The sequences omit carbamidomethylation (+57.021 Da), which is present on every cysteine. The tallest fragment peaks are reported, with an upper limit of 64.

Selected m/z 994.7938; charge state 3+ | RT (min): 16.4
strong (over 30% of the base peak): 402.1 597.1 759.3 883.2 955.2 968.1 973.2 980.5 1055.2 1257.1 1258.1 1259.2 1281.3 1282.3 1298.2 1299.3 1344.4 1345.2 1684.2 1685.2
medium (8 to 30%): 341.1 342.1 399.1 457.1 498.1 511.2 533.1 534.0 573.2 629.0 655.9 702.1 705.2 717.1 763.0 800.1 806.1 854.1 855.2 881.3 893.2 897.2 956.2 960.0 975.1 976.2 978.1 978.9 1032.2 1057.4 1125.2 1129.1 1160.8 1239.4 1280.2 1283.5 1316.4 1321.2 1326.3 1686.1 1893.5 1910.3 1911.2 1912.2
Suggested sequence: DSSSRPETGPNESPAATPEVPTEEDARR
Confidence in the match: highly likely
Modified residues: none | Chemical formula: C120H192N38O51 | Calculated monoisotopic mass: 2981.3599 Da | Protein: Retinol-binding protein 3 (Rbp3, P49194) | Organism: Mus musculus
Ion assignments:
m/z 402.1: y3
m/z 973.2: y8
m/z 1298.2: y11
m/z 533.1: b5
m/z 759.3: b7
m/z 1344.4: b13
m/z 1239.4: b12-H2O
m/z 1316.4: a13
m/z 629.0: b12 2+ or y5-NH3
m/z 1326.3: b13-H2O or b26 2+
m/z 1299.3: y11 13C
m/z 1345.2: b13 13C

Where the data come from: This one is from Mus musculus. The digesting enzyme was trypsin. The experiment used LTQ Orbitrap Velos as its mass spectrometer. Fragment tolerance: 0.5 m/z.